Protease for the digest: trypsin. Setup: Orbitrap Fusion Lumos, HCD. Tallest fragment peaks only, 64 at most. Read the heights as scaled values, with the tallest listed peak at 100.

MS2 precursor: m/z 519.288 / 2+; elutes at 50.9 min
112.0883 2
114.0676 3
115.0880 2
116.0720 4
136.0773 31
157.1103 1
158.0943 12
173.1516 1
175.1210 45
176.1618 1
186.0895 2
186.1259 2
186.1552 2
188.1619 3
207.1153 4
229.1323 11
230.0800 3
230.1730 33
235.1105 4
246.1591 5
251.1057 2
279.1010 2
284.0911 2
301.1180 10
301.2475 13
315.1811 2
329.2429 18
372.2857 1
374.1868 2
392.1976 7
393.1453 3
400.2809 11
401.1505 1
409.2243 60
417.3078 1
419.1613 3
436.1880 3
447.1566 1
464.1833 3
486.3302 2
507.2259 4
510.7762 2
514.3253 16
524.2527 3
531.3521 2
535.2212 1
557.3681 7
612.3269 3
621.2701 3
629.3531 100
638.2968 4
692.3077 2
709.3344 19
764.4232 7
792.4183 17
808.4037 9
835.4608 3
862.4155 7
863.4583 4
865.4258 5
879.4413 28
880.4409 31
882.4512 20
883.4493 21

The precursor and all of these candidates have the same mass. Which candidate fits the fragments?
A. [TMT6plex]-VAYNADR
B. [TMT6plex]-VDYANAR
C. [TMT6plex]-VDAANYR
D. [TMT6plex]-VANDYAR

The answer is D, [TMT6plex]-VANDYAR. Matched b and y ions stand at 6 for A, 6 for B, 4 for C and 12 for D.

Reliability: near certain, 99%
Assignments: 112.0883 imm(R-NH3), 136.0773 imm(Y), 157.1103 y1-H2O, 158.0943 y1-NH3, 175.1210 y1, 186.0895 int. AN, 207.1153 int. YA-CO, 229.1323 y2-NH3, 230.0800 int. ND, 230.1730 whole tag, 235.1105 int. YA, 246.1591 y2, 251.1057 int. DY-CO, 279.1010 int. DY, 301.1180 int. AND, 301.2475 a1, 329.2429 b1, 372.2857 a2, 392.1976 y3-NH3, 393.1453 int. NDY, 400.2809 b2, 409.2243 y3, 464.1833 int. ANDY, 486.3302 a3, 507.2259 y4-NH3, 510.7762 prec-NH3++, 514.3253 b3, 524.2527 y4, 612.3269 b4-NH3, 621.2701 y5-NH3, 629.3531 b4, 638.2968 y5, 692.3077 y6-NH3, 709.3344 y6, 764.4232 a5, 792.4183 b5, 835.4608 a6, 863.4583 b6